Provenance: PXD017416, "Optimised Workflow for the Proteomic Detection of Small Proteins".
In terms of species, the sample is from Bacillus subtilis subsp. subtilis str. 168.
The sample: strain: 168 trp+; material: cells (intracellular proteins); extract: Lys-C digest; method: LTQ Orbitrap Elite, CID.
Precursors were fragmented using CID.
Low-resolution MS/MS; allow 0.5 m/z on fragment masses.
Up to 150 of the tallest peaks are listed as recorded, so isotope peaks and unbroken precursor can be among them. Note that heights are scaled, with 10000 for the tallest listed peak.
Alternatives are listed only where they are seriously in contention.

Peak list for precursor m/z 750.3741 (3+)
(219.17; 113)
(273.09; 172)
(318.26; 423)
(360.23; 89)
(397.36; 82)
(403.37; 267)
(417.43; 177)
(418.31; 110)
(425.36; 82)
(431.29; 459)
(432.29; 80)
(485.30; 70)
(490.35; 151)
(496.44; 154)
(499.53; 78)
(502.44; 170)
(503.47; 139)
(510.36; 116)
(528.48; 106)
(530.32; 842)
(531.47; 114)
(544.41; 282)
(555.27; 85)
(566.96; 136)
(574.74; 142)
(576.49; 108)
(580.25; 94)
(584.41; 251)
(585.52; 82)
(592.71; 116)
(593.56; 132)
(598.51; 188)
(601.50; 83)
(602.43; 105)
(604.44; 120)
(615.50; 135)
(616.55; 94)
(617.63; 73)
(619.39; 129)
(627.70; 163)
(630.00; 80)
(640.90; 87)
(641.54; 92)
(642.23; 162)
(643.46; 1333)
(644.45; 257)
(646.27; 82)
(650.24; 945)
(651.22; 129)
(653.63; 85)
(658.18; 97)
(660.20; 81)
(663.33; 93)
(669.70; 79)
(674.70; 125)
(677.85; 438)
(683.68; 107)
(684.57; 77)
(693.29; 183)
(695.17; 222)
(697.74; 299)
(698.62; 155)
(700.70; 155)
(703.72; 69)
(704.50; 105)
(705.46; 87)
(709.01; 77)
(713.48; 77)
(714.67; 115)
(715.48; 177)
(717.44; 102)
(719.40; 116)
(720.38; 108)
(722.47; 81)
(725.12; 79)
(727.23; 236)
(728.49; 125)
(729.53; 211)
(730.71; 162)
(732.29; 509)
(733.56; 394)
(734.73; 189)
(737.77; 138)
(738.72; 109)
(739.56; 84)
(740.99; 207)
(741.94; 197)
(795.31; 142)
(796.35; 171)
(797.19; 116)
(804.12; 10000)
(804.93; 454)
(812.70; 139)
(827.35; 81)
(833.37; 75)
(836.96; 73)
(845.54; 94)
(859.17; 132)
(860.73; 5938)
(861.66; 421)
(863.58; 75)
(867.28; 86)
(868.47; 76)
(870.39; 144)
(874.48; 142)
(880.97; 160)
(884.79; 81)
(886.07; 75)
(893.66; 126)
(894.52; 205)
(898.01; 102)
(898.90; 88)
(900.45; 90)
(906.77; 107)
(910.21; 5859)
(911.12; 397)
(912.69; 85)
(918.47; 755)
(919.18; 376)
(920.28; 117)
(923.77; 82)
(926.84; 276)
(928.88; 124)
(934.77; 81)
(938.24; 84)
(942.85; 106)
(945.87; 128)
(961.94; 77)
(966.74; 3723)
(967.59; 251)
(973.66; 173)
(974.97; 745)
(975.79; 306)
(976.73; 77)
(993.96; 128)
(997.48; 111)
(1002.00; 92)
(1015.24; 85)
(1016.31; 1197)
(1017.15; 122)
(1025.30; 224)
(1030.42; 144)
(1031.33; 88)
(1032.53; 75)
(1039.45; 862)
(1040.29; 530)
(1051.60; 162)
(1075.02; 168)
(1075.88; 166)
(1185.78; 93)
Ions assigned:
  804.12 y14^2
  860.73 y15^2
  910.21 y16^2
  966.74 y17^2
  643.46 b6
  1016.31 y18^2
  530.32 b5
  431.29 b4
  677.85 y18^3
  318.26 b3
  403.37 a4
  644.45 b6 M+1
  531.47 b5 M+1
  432.29 b4 M+1
Peptide call: FAVIVLPGSNC[Carbamidomethyl]DIDMYHAVK, 90%
Elemental formula: C101H157N25O29S2 | Calculated monoisotopic mass: 2248.1020 Da | Error: -0.7 ppm | Backbone bonds with an ion: 5 of 19 | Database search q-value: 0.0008 | Protein match: Phosphoribosylformylglycinamidine synthase subunit PurQ (purQ, P12041) | Position in protein: 3-22 | Measured neutral mass: 2248.100 Da